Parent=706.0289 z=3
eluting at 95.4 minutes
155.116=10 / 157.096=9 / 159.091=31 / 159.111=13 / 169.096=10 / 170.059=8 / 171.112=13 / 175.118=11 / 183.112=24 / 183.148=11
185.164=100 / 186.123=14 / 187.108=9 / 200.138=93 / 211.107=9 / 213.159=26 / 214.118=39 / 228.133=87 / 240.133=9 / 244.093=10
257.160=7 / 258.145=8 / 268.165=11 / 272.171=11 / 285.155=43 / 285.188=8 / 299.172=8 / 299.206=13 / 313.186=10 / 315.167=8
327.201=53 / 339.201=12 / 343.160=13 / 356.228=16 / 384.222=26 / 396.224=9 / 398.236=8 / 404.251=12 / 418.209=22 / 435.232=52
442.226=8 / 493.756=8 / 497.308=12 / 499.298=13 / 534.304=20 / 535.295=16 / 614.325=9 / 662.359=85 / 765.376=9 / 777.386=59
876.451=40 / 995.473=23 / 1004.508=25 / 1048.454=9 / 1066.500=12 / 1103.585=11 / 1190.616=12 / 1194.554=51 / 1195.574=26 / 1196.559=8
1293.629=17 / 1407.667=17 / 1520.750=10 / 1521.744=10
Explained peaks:
internal-VG: 157.096
imm. W: 159.091
internal-SV-CO: 159.111
internal-SV-H2O: 169.096
internal-GI: 171.112
internal-LV-CO: 185.164
internal-SV: 187.108
a2: 200.138
b2-NH3: 211.107
internal-LV: 213.159
internal-VGG: 214.118
b2: 228.133
internal-DGA: 244.093
internal-AVP: 268.165
a3: 299.206
internal-SVQ: 315.167
b3: 327.201
internal-QVD: 343.160
a4: 356.228
b4: 384.222
y3-NH3: 418.209
y3: 435.232
internal-VQVD: 442.226
y9-H2O^2: 493.756
y4: 534.304
y6: 662.359
y7: 777.386
y8: 876.451
y9: 1004.508
y10: 1103.585
y11: 1190.616
Rank 1: NLVGGIDAWSVQVDGAVPRY
Match confidence: 98%
Modified residues: none
Calculated mass: 2115.0749 Da
Precursor mass error: -4.7 ppm
Share of listed intensity explained: 67%
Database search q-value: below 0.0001

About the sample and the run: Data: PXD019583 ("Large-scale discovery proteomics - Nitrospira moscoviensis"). Taxon: Nitrospira moscoviensis. Experimental condition: run type: fraction series; strain: M-1; genome: NZ_CP011801.1; material: cells; medium: NOB mineral salts medium with nitrite; setting: membrane bioreactor, steady state; extract: soluble protein fraction, high pH reversed-phase fractionated; fraction: high pH fraction 6. The proteins had been digested by trypsin. Instrument of acquisition: Q Exactive.